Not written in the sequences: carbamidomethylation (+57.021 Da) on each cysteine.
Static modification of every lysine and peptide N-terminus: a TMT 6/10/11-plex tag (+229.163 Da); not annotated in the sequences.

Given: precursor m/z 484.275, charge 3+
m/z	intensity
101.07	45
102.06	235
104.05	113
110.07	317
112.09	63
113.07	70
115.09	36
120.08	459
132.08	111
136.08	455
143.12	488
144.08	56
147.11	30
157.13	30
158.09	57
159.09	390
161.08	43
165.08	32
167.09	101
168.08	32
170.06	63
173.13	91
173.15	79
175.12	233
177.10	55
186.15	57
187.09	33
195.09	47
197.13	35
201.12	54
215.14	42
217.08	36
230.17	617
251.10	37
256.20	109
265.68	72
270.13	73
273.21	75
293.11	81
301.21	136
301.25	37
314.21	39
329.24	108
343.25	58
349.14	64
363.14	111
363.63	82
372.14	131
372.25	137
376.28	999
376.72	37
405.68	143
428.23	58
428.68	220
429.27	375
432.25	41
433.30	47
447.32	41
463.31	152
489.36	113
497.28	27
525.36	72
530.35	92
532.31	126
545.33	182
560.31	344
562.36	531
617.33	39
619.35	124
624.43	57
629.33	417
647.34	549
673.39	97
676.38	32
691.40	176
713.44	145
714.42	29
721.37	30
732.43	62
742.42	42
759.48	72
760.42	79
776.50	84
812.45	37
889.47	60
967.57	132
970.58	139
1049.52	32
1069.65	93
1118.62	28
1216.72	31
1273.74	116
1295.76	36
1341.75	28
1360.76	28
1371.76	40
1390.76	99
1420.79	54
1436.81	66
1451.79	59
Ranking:
  AAGMSLEWK, secure
Elemental formula: C60[13C]8H109N13[15N]2O17S
Intensity explained: 46%
Backbone bonds with an ion: 8 of 8
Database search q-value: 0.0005
Species: Cupriavidus necator
Precursor neutral mass: 1449.803 Da
Peak annotations: 376.28 [y1], 230.17 [whole tag], 647.34 [b5], 562.36 [y2], 629.33 [b5-H2O], 159.09 [immonium W], 429.27 [b3], 560.31 [b4], 102.06 [immonium E], 545.33 [y2-NH3], 691.40 [y3], 372.25 [b2], 301.21 [b1], 532.31 [a4], 619.35 [a5], 104.05 [immonium M], 673.39 [y3-H2O], 760.42 [b6], 273.21 [a1], 732.43 [a6], 889.47 [b7], 742.42 [b6-H2O]

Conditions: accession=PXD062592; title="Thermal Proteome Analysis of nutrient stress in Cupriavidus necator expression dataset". The sample is from Cupriavidus necator H16. The sample: strain: H16; material: cells. Digestion of the proteins employed trypsin. The data come from Q Exactive. Note that fragments of known charge are reported as if singly charged.